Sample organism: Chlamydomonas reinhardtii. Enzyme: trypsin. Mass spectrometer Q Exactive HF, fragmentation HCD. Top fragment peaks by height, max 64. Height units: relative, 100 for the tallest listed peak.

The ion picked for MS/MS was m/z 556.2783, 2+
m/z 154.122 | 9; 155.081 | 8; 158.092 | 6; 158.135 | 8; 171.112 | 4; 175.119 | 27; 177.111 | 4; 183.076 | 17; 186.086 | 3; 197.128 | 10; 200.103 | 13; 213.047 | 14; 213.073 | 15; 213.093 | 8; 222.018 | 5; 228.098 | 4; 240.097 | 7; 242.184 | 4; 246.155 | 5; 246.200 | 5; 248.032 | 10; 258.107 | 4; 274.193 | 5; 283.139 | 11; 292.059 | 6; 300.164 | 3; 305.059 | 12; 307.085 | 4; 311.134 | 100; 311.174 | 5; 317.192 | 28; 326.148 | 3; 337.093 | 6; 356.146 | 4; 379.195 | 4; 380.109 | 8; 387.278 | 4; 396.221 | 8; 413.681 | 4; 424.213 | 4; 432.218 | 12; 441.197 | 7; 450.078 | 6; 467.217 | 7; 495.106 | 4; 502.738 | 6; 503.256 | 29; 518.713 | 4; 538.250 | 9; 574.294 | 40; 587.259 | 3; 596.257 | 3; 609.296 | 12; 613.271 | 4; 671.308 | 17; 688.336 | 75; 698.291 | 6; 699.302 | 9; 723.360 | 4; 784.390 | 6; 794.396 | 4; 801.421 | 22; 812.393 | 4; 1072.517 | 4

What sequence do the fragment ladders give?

The precursor ion at m/z 556.2783 carries charge 2+, so its neutral mass is 1110.542 Da.

For the y series, read from the C-terminus and start from water plus a proton (19.018):
y1 175.119: +156.101 = R
y2 246.155: +71.036 = A
y3 317.192: +71.037 = A
y4 432.218: +115.026 = D
y5 503.256: +71.038 = A
y6 574.294: +71.038 = A
y7 688.336: +114.042 = N
y8 801.421: +113.085 = L/I
Interval from the last y ion to the full peptide (MH+): 310.13 = a gap (could be F + Y, in either order)

b series, N-terminal end first, starting from the mass of a proton (1.007):
b ion 183.076: +182.069 = a gap, left open
b ion 311.134: +128.058 = Q
b ion 609.296: +298.162 = a gap, left open

Sequence with mass gaps: [182.069]QLNAADAAR. I and L are not distinguished.

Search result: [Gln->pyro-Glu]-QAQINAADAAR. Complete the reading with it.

The gap of 182.069 is [Gln->pyro-Glu]-QA, calculated 182.069.
Peptide mass: 1110.542 Da (calculated).

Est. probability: 99%
Matched peaks:
155.081: a(2)
158.092: y(1)-NH3
175.119: y(1)
183.076: b(2)
186.086: int(NA)
200.103: int(AQ)
246.155: y(2)
258.107: int(AAD)
283.139: a(3)
300.164: y(3)-NH3
311.134: b(3)
317.192: y(3)
432.218: y(4)
503.256: y(5)
574.294: y(6)
609.296: b(6)
671.308: y(7)-NH3
688.336: y(7)
784.390: y(8)-NH3
801.421: y(8)